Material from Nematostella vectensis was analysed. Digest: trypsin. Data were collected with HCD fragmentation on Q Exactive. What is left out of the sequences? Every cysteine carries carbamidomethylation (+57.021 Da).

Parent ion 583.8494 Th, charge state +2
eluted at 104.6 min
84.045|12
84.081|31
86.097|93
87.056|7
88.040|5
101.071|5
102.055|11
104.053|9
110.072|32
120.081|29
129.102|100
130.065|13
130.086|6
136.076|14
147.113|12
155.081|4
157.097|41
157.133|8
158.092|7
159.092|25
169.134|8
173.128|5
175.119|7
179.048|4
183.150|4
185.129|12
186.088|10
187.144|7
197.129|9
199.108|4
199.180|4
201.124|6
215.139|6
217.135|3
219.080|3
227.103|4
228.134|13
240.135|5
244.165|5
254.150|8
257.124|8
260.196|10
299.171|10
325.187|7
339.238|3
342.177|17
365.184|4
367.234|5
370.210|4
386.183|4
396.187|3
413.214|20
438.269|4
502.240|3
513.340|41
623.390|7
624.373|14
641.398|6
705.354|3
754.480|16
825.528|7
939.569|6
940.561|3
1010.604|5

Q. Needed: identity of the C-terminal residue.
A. The residue is lysine (K).

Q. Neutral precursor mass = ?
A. Result 1165.684 Da; calc: (m/z − 1.00728) × 2.

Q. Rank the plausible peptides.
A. (carb)-LANAIQPGVIK, 90%

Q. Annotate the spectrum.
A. 147.113: y(1), 260.196: y(2), 513.340: y(5), 641.398: y(6), 754.480: y(7), 939.569: y(9), 1010.604: y(10), 157.097: b(1), 228.134: b(2), 342.177: b(3), 413.214: b(4), 130.086: y(1)-NH3, 624.373: y(6)-NH3, 396.187: b(4)-NH3, 129.102: a(1), 155.081: int(PG), 157.133: int(AI-CO), 158.092: int(AN-CO), 185.129: int(AI), 186.088: int(AN), 254.150: int(PGV), 257.124: int(ANA), 299.171: int(NAI), 367.234: int(PGVI), 370.210: int(ANAI), 84.045: imm(Q-NH3), 84.081: imm(K-NH3), 86.097: imm(L/I), 87.056: imm(N), 101.071: imm(Q)

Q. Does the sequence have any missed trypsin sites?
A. It has none.